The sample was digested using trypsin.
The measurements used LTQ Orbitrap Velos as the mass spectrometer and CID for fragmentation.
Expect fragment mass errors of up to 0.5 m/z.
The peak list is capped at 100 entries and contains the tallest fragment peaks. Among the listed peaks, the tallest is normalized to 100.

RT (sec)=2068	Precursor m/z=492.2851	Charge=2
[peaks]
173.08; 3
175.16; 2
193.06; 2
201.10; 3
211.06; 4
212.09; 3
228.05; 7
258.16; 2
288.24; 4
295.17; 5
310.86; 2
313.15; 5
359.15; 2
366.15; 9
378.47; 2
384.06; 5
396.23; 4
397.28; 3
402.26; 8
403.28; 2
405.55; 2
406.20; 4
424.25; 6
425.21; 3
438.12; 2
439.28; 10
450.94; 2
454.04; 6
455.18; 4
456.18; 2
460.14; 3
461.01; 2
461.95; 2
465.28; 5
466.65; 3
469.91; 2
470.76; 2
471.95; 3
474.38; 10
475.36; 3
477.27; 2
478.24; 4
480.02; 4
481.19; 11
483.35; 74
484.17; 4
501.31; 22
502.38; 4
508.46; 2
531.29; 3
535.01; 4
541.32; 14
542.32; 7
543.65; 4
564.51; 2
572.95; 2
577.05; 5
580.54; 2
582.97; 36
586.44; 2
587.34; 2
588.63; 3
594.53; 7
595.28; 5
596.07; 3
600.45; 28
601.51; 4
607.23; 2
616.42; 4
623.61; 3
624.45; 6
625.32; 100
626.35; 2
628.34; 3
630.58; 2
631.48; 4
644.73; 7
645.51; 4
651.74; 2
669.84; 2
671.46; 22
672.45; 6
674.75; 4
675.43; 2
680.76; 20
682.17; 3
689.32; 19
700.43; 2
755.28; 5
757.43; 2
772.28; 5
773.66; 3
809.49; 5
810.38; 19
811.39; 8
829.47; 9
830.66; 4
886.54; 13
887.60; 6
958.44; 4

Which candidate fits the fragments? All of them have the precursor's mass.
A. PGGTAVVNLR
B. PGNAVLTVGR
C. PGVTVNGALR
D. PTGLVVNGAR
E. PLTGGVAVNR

Option A. Per candidate, the matched b and y ions number 14 for A, 6 for B, 9 for C, 4 for D and 7 for E.

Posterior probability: 99%
Fragment ions: 600.45 is y5, 671.46 is y6, 501.31 is y4, 886.54 is y9, 366.15 is b5-H2O, 829.47 is y8, 402.26 is y3, 672.45 is y6 isotope, 887.60 is y9 isotope, 465.28 is b6-H2O, 809.49 is b9, 313.15 is b4, 295.17 is b4-H2O, 601.51 is y5 isotope, 502.38 is y4 isotope, 288.24 is y2, 830.66 is y8 isotope, 403.28 is y3 isotope, 175.16 is y1